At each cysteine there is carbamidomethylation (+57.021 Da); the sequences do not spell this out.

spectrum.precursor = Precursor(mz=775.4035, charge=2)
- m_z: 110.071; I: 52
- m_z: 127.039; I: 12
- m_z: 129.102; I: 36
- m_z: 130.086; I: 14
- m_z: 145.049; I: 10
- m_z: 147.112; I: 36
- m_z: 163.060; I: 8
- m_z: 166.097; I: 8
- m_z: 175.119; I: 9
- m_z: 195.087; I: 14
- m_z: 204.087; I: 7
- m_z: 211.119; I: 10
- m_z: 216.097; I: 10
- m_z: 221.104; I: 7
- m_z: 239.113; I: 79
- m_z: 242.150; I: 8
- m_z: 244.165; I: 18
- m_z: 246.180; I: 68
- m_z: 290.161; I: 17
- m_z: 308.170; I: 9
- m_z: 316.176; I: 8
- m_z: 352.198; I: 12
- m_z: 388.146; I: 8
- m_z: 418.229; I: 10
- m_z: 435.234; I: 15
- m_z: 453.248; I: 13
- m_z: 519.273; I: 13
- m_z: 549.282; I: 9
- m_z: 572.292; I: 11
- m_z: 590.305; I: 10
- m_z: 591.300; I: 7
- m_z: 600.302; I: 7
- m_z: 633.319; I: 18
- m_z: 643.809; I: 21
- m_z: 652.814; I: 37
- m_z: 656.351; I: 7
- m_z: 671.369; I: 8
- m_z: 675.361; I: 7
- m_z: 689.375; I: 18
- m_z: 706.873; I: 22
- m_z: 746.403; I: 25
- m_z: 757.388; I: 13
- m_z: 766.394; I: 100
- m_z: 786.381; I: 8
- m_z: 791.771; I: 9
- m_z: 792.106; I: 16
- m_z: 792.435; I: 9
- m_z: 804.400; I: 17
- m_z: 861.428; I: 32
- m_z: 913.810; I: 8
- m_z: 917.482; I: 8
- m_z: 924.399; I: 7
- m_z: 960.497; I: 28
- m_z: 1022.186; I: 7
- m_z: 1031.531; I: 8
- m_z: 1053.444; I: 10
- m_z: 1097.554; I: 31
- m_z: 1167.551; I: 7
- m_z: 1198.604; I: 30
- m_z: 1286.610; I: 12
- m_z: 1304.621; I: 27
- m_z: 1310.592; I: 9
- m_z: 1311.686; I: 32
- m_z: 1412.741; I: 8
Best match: HTLTHVDINTGDVK 99%
Chemical formula: C66H108N20O23
Calculated monoisotopic mass: 1548.7896 Da
Backbone bonds with an ion: 12 of 13
Source protein: Succinate dehydrogenase [ubiquinone] flavoprotein subunit, mitochondrial (100119074, A0A7M6UDF0)
Protein's organism: Nasonia vitripennis
Interpreted peaks: [(147.11, "y1"), (246.18, "y2"), (418.23, "y4"), (519.27, "y5"), (633.32, "y6"), (746.40, "y7"), (861.43, "y8"), (960.50, "y9"), (1097.55, "y10"), (549.28, "y10++"), (1198.60, "y11"), (1311.69, "y12"), (656.35, "y12++"), (1412.74, "y13"), (706.87, "y13++"), (239.11, "b2"), (352.20, "b3"), (453.25, "b4"), (590.31, "b5"), (689.38, "b6"), (804.40, "b7"), (917.48, "b8"), (1031.53, "b9"), (1304.62, "b12"), (652.81, "b12++"), (129.10, "y1-H2O"), (130.09, "y1-NH3"), (221.10, "b2-H2O"), (435.23, "b4-H2O"), (572.29, "b5-H2O"), (671.37, "b6-H2O"), (786.38, "b7-H2O"), (1286.61, "b12-H2O"), (643.81, "b12-H2O++"), (211.12, "a2"), (766.39, "p-H2O++"), (216.10, "internal NT"), (388.15, "internal NTGD"), (110.07, "immonium H")]

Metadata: The biological source of the sample is Nasonia vitripennis. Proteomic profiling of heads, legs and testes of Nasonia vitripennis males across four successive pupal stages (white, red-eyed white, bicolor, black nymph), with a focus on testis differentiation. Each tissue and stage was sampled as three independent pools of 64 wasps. The protein sample was treated with trypsin for digestion. Instrument for these spectra: Q Exactive HF.